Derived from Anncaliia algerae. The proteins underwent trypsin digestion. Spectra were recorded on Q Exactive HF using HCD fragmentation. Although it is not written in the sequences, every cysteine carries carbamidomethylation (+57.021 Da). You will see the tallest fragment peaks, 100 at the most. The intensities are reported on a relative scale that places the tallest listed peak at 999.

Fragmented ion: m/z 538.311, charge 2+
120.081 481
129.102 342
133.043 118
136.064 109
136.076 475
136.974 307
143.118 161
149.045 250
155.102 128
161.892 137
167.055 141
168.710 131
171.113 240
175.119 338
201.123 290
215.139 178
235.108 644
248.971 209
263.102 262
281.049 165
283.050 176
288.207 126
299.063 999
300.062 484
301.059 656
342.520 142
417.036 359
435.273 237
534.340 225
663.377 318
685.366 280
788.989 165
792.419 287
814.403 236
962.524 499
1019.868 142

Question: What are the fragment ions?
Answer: 175.119 y1+ +R; 288.207 y2+ +L; 435.273 y3+ +F; 534.340 y4+ +V; 663.377 y5+ +E; 792.419 y6+ +E; 962.524 y8+ +GL; 171.113 b2+ +IG; 143.118 a2+; 120.081 immonium F

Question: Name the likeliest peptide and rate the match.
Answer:
  IGLEEVFLR (confident, 99%)

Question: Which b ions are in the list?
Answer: b2.

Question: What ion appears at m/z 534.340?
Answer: What appears at m/z 534.340 is y4+, namely the last 4 residues (VFLR), charge 1+.

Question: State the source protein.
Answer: Casein kinase II subunit beta (H312_03486, A0A059EWL5), residues 90 to 98.

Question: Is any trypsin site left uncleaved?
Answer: Zero missed sites.